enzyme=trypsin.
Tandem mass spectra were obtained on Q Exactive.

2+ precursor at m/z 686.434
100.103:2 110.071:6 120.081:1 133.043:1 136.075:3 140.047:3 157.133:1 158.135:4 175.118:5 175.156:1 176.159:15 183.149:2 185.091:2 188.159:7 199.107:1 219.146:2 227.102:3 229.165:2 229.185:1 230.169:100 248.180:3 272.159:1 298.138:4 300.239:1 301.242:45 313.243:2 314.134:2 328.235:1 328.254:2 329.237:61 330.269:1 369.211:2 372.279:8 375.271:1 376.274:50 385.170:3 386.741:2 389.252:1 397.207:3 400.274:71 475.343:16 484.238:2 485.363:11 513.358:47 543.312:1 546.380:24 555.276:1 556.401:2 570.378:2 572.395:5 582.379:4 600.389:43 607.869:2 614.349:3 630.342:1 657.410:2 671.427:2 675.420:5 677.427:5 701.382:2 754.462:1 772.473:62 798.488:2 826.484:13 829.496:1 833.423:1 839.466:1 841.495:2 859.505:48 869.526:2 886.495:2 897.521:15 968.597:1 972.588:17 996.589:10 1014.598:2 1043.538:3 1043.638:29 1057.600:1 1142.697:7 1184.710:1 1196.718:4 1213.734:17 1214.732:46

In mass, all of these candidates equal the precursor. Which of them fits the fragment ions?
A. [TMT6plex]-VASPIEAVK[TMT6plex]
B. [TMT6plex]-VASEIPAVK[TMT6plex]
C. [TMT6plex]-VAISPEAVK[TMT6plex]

Candidate C. Matched ions (b and y): 11 for A, 10 for B and 15 for C.

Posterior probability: 0.99
Identified fragments: 376.274 y1, 475.343 y2, 546.380 y3, 675.420 y4, 772.473 y5, 386.741 y5 2+, 859.505 y6, 972.588 y7, 329.237 b1, 400.274 b2, 513.358 b3, 600.389 b4, 826.484 b6, 897.521 b7, 996.589 b8, 657.410 y4-H2O, 754.462 y5-H2O, 841.495 y6-H2O, 582.379 b4-H2O, 301.242 a1, 372.279 a2, 485.363 a3, 572.395 a4, 798.488 a6, 869.526 a7, 968.597 a8, 677.427 precursor-H2O 2+, 185.091 int(SP), 199.107 int(PE-CO), 227.102 int(PE), 272.159 int(AIS), 298.138 int(PEA), 314.134 int(SPE), 369.211 int(AISP), 385.170 int(SPEA), 397.207 int(PEAV), 230.169 whole tag